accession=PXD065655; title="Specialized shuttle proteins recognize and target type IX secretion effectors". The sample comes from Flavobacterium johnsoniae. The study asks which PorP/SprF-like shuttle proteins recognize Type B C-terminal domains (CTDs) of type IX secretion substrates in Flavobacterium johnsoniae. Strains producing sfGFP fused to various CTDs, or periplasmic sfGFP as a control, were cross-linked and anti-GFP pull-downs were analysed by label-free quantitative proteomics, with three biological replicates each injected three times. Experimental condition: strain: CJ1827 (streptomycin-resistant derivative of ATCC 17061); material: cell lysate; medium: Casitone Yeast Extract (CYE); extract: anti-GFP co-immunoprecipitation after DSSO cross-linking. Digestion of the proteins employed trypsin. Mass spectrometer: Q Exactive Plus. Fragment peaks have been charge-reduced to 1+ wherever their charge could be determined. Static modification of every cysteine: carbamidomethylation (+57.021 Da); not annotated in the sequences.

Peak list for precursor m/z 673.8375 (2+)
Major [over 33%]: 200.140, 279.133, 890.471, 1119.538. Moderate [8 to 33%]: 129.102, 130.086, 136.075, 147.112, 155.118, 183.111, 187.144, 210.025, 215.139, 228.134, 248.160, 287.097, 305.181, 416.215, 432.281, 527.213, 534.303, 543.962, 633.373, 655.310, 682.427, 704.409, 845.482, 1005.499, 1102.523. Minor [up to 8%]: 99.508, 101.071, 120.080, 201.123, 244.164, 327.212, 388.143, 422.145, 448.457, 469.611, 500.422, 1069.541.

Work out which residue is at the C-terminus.
The residue is tyrosine (Y).

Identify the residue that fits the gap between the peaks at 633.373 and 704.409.
gap=71.036; residue=alanine (A); residue mass=71.037

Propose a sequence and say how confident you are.
NINDGEAVRVPY
Estimated probability: 99%
Not ruled out: -

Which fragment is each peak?
imm(Y) 136.075
a2 200.140
b2 228.134
y2 279.133
int(NDG) 287.097
int(AVR) 327.212
y4 534.303
y5 633.373
y6 704.409
y8 890.471
y9 1005.499
y10-NH3 1102.523
y10 1119.538

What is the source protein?
SusC-like TonB-dependent receptor (Fjoh_0403, A5FMY7), residues 767 to 778.